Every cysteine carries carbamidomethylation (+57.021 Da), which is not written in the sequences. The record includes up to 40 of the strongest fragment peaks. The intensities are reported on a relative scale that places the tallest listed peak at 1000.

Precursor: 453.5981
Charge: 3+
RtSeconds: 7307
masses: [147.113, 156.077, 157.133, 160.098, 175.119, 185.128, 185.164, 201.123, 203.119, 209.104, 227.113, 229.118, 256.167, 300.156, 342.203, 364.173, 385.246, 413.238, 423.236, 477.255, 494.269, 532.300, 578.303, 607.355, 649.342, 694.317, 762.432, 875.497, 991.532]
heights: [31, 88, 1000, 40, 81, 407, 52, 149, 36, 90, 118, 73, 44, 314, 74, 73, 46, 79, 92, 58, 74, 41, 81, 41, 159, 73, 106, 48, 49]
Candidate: AIAIDLLATLHAH [99%]
Molecular formula: C62H103N17O17; Calculated mass: 1357.7718 Da; Cleavages seen: 10 of 12; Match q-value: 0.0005; Source protein: Endoribonuclease L-PSP (Protein synthesis inhibitor) (Rmet_2512, Q1LKD7); Organism: Cupriavidus metallidurans; Precursor neutral mass: 1357.772 Da; Peptide ends: one end was not made by the enzyme; Residues whose order the peaks leave open: A1-I2, I4-D5
Annotated peaks:
156.077,y1+
157.133,a2+
185.128,b2+
201.123,internal ID-CO
209.104,y2-H2O+
227.113,y2+
229.118,internal ID
256.167,b3+
300.156,internal AID
342.203,internal IDL
364.173,y3+
413.238,internal IAID
423.236,internal ATLH
477.255,y4+
578.303,y5+
649.342,y6+
762.432,y7+
875.497,y8+

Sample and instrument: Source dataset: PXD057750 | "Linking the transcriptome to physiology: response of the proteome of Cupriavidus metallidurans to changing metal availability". The analysed material came from Cupriavidus metallidurans CH34. Sample conditions: medium: Tris-buffered mineral salt medium with sodium gluconate. Proteolysis: trypsin. MS instrument: Orbitrap Exploris 480 | fragmentation: HCD.